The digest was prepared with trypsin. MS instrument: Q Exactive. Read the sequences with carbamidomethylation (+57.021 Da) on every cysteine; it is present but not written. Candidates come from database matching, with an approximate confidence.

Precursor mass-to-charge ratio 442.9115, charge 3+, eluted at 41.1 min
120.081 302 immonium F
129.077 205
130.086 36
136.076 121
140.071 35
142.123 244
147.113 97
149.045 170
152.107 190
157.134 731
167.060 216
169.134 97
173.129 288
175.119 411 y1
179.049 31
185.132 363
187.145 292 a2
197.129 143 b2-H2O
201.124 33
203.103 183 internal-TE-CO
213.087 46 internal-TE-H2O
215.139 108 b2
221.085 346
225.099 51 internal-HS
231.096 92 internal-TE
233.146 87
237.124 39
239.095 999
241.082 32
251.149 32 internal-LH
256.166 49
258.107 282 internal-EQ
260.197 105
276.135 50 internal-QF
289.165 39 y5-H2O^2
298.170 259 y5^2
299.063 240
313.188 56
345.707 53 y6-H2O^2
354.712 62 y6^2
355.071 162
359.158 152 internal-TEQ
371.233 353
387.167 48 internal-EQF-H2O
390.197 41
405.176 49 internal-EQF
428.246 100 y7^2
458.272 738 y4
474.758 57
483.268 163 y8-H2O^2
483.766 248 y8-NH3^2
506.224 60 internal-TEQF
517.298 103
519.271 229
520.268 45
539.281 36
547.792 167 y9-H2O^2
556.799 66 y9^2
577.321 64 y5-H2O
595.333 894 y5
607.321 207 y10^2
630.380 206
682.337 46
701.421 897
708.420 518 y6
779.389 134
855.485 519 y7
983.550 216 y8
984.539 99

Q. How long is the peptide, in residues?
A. It contains 11 residues.

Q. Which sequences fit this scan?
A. LTEQFLHSPVR
Est. probability: 99%
Other candidates: none close

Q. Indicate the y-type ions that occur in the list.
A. y1, y4, y5, y6, y7, y8, y9 and y10.

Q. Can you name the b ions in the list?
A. b2.

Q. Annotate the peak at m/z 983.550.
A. m/z 983.550 is due to y8, that is, the last 8 residues (QFLHSPVR), charge 1+.

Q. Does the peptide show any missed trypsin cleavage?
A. No.